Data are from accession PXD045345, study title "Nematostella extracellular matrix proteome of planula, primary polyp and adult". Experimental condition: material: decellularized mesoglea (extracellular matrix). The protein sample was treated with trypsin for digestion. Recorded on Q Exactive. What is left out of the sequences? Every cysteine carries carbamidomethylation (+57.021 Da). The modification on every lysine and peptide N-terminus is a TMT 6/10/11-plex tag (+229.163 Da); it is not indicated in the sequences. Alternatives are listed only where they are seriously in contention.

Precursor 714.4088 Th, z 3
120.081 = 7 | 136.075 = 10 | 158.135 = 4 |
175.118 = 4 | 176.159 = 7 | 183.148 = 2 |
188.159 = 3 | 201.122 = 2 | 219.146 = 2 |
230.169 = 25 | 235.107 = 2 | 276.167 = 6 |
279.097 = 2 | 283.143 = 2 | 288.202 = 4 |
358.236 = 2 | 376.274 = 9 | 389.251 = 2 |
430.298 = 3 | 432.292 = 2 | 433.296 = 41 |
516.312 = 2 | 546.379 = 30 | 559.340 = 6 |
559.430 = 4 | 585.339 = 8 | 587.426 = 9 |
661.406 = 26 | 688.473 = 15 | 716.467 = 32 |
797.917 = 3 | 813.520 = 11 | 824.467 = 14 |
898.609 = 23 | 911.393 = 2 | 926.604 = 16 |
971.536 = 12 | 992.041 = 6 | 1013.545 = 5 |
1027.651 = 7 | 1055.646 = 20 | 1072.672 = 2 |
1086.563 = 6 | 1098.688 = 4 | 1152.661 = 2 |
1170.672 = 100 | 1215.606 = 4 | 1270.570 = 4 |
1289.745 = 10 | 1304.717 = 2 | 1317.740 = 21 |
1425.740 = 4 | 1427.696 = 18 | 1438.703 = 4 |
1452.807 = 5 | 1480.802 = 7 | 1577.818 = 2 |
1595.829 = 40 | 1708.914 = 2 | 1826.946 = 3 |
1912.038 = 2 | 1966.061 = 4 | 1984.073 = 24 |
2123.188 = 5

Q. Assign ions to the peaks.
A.
y1 376.274
y2 433.296
y3 546.379
y4 661.406
y5 824.467
y6 971.536
y7 1086.563
y8 1215.606
y10 1425.740
b1 587.426
b2 716.467
b3 813.520
b4 926.604
b5 1055.646
b6 1170.672
b7 1317.740
b8 1480.802
b9 1595.829
b10 1708.914
b6-H2O 1152.661
b9-H2O 1577.818
a1 559.430
a2 688.473
a4 898.609
a5 1027.651
a7 1289.745
a8 1452.807
int YD 279.097
immonium F 120.081
immonium Y 136.075
intact tag 230.169

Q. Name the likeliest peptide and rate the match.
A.
- KEPIEDFYDIGK: confident, 99%

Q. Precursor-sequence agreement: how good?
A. By calculation the m/z is 714.4081, which means an error of +1.0 ppm.